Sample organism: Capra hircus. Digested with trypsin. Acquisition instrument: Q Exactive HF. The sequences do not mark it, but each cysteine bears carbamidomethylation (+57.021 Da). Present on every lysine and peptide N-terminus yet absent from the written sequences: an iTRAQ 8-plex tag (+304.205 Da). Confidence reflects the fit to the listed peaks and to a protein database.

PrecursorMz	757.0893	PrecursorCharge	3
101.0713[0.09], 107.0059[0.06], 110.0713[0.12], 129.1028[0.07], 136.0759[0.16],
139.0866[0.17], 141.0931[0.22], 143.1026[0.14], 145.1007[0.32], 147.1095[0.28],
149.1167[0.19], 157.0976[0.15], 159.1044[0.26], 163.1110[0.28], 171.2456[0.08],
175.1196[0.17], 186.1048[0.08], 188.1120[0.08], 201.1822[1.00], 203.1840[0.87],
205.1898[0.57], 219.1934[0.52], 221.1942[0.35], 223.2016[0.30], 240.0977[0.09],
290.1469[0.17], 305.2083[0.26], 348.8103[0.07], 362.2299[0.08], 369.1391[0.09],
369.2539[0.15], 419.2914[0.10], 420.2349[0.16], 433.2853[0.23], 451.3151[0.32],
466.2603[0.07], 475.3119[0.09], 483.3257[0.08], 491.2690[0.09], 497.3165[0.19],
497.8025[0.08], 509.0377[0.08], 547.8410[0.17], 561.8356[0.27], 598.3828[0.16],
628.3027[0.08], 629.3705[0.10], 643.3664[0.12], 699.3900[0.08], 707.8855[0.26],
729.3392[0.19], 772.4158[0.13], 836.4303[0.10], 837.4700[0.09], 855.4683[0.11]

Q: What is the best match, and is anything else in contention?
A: KQQEYEEQFK
Assignment confidence: 0.99

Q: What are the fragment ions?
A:
- imm(Q), 101.0713
- imm(Y), 136.0759
- tag ion, 305.2083
- b1(2+), 369.2539
- b2(2+), 433.2853
- y1, 451.3151
- b3(2+), 497.3165
- b4(2+), 561.8356
- y2, 598.3828
- b5(2+), 643.3664
- b6(2+), 707.8855
- b7(2+), 772.4158
- b8(2+), 836.4303
- y4-H2O, 837.4700